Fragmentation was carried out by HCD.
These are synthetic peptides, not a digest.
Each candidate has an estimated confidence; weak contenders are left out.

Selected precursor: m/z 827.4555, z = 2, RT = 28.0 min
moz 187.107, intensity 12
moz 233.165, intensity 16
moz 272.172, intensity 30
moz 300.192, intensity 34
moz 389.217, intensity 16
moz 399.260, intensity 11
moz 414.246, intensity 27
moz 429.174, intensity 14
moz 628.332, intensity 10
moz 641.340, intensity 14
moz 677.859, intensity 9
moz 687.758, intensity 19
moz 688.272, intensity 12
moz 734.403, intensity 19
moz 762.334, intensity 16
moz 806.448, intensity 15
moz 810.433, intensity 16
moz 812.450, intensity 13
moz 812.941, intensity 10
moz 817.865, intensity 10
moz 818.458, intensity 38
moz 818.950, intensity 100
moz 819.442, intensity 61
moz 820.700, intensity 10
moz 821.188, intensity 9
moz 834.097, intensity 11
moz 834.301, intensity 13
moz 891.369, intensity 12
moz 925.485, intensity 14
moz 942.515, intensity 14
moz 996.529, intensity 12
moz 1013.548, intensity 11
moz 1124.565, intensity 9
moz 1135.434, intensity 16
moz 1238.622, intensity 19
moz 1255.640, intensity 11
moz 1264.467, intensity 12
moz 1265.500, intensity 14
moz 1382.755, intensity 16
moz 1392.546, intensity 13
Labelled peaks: {"187.11": "b2", "272.17": "y2", "300.19": "b3", "399.26": "b4", "414.25": "y7++", "429.17": "int. NQAD", "628.33": "y11++", "677.86": "y12++", "734.40": "y13++", "818.46": "prec-H2O++", "818.95": "prec-NH3++", "925.49": "y8-NH3", "942.52": "y8", "996.53": "y9-NH3", "1013.55": "y9", "1124.57": "y10-NH3", "1238.62": "y11-NH3", "1255.64": "y11", "1382.76": "b13"}
Candidate peptides:
1. SVLVNQADLQSARPR [confident]
Modifications: none; Chemical formula: C69H120N24O23; Theoretical neutral mass: 1652.8958 Da; Error: +0.4 ppm; Share of listed intensity explained: 56%; Neutral mass: 1652.896 Da